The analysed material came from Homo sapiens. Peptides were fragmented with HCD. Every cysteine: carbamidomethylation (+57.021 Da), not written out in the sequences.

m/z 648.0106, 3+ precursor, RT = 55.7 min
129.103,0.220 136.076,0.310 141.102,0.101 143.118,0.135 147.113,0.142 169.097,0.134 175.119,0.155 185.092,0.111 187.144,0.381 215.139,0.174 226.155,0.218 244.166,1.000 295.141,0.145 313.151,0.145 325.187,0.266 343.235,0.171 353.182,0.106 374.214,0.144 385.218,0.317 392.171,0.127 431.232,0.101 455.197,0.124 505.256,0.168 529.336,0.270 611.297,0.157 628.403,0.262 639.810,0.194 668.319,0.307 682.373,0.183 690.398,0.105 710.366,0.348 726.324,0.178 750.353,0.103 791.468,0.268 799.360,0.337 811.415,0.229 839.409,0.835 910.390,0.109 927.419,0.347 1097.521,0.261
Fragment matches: 147.113: y1; 244.166: y2; 343.235: y3; 529.336: y5; 628.403: y6; 791.468: y7; 385.218: b3; 710.366: b6; 839.409: b7; 129.103: y1-H2O; 226.155: y2-H2O; 682.373: a6; 811.415: a7; 185.092: int PS; 295.141: int PSQ-H2O; 313.151: int PSQ; 455.197: int PPME; 136.076: immonium Y
Match: IDRPPMEPSQYVSVVPK, 99%
Precursor error: +3.6 ppm
Intensity explained: 56%
From protein: Procollagen galactosyltransferase 2 (COLGALT2, Q8IYK4)
Location: 318-334
Organism: Homo sapiens
Order not fixed by the main ion series: I1-R3, P4-M6, P8-Q10, S13-V14